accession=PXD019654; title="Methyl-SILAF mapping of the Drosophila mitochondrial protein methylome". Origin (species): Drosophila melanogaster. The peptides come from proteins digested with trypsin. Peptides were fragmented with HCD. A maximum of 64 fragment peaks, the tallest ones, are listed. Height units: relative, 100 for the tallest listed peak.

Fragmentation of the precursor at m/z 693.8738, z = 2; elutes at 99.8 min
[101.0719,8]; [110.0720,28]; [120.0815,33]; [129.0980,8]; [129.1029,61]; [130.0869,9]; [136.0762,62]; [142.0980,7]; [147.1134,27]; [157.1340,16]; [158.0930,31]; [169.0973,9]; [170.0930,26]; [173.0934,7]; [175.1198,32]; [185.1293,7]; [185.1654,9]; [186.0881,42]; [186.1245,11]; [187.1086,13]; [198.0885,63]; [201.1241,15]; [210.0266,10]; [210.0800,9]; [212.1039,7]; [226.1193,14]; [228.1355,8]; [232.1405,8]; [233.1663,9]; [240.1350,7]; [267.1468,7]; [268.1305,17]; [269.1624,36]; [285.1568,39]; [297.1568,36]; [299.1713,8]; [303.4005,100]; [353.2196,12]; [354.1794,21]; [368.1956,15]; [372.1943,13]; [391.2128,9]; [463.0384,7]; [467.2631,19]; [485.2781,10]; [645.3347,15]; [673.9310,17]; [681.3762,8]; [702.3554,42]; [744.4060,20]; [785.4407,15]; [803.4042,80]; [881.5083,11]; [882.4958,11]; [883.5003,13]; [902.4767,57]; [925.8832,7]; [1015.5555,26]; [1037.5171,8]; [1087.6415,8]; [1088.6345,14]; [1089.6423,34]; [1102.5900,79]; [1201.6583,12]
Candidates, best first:
  NAVSLVTGGAS[+27.9949]GLGR [85%]
Elemental formula: C57H99N19O21
Monoisotopic mass: 1385.7263 Da
Precursor mass error: +4.9 ppm
Bonds covered: 9 of 14
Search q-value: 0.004
Neutral mass: 1385.733 Da
Order not fixed by the main ion series: N1-A2, G9-L13
Ions assigned: a2 at 158.0930 | y1 at 175.1198 | b2 at 186.0881 | internal GLG at 228.1355 | y2 at 232.1405 | b3-H2O at 267.1468 | b3-NH3 at 268.1305 | b3 at 285.1568 | b4-H2O at 354.1794 | b5-H2O at 467.2631 | b5 at 485.2781 | y7 at 645.3347 | y8 at 702.3554 | y9 at 803.4042 | y10 at 902.4767 | y11 at 1015.5555 | y12 at 1102.5900 | y13 at 1201.6583